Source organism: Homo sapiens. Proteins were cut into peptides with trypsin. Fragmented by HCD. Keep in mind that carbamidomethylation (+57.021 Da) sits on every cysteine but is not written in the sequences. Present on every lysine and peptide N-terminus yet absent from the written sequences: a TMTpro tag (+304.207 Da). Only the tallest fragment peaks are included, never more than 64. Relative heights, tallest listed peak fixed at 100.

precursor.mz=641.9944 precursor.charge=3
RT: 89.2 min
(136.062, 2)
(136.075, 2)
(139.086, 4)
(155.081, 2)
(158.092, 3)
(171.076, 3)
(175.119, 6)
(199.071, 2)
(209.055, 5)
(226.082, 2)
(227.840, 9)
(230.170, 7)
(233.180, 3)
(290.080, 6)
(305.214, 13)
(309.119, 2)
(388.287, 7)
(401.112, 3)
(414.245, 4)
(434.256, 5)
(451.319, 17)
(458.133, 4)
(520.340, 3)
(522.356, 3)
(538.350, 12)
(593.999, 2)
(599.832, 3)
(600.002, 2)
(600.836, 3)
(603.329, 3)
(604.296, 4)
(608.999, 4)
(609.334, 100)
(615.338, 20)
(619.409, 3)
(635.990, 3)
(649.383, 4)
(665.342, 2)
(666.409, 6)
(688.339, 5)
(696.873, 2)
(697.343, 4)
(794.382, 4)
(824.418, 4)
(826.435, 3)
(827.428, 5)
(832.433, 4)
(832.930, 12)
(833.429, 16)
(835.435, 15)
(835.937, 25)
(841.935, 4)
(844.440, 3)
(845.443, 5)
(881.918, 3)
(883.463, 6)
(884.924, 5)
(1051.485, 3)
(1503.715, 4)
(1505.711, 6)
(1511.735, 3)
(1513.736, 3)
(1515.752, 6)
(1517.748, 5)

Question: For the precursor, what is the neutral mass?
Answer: (m/z − 1.00728) × 3 = 1922.961 Da.

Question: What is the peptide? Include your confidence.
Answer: ESGSEQERVS[+79.9663]K
Posterior probability: 99%

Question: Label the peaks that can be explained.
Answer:
| m/z | ion |
|---|---|
| 305.214 | cleaved tag |
| 434.256 | b1 |
| 451.319 | y1 |
| 520.340 | y2-H3PO4 |
| 604.296 | b8^2+ |
| 609.334 | p-H3PO4^3+ |
| 619.409 | y3-H3PO4 |
| 635.990 | p-H2O^3+ |
| 665.342 | b4 |
| 688.339 | b10-H3PO4^2+ |
| 696.873 | y10-H3PO4^2+ |
| 794.382 | b5 |
| 1051.485 | b7 |

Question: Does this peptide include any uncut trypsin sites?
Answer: 1: after R8.